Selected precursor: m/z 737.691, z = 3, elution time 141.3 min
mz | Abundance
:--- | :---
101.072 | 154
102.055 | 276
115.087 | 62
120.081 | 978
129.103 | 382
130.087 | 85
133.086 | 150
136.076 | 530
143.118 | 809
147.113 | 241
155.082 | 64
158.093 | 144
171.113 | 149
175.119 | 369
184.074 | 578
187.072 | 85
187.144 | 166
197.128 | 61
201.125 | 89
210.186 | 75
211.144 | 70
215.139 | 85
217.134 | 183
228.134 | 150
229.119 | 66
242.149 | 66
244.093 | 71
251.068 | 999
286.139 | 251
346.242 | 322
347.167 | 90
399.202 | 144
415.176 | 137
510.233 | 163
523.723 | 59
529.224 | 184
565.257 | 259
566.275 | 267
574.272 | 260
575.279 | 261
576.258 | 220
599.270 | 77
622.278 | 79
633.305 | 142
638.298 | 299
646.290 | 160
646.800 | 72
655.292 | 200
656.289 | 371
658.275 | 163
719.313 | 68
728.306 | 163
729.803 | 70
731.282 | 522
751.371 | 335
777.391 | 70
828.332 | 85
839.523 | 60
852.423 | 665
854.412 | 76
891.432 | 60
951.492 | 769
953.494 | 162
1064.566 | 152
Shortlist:
#1 (cam)-IDNESDPFATIVTIQYGDR (85%)
Formula: C96H147N25O35; Theoretical neutral mass: 2210.0491 Da; Share of listed intensity explained: 51%; Bond coverage: 13 of 18; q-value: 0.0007; From protein: ACT domain-containing protein (D9Q98_002301, A0A9D4TW48); Residues the ladder does not order: N3-E4, S5-D6, F8-T10, G17-D18
Ion assignments:
101.07  imm(Q)
102.06  imm(E)
120.08  imm(F)
136.08  imm(Y)
143.12  a1
158.09  y1-NH3
171.11  b1
175.12  y1
187.14  int(TI-CO)
197.13  int(TI-H2O)
201.13  int(VT)
215.14  int(TI)
242.15  int(IQ)
244.09  int(NE)
286.14  b2
347.17  y3
510.23  y4
529.22  b4
638.30  y5
731.28  b6
751.37  y6
828.33  b7
852.42  y7
951.49  y8
1064.57  y9

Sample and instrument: organism=Chlorella vulgaris. Sample conditions: material: whole cells; treatment: spark discharge; extract: pellet; time: directly processed. The proteins were cleaved with trypsin. MS2 spectra: HCD, acquired on Q Exactive.